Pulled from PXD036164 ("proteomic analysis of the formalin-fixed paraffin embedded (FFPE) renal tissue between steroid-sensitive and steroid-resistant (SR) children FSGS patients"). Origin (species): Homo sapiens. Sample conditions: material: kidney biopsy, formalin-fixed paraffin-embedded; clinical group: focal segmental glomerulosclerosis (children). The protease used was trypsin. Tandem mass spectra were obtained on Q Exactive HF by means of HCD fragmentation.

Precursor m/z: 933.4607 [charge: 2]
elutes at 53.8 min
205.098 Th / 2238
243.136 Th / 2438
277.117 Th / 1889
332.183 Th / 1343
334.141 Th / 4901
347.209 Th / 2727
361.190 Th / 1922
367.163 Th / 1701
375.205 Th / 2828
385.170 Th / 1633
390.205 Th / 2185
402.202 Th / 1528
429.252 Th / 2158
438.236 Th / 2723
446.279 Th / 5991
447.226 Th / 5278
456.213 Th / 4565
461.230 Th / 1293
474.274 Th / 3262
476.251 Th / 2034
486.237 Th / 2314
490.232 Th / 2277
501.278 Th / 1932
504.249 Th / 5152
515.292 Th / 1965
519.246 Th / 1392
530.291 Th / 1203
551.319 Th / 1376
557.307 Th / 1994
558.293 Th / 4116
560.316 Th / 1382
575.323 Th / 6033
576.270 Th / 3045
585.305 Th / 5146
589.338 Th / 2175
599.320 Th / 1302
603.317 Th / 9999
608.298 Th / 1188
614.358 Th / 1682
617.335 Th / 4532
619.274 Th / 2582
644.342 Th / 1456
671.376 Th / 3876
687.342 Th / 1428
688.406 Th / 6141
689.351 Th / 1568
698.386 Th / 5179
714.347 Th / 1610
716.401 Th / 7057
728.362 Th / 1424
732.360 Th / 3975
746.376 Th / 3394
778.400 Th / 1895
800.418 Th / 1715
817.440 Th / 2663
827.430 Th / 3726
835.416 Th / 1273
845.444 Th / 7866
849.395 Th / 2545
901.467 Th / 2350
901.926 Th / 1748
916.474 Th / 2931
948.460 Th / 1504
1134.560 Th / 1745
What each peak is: 367.163: b4-H2O, 385.170: b4, 456.213: b5, 619.274: b6, 714.347: b7-H2O, 732.360: b7, 849.395: y9, 948.460: y10, 1134.560: y11
Best candidate: [Formyl]-TPSAAYLWVGTGASEAEK (prob. 0.40) or another sequence or form (prob. 0.60)
Observed mass: 1864.907 Da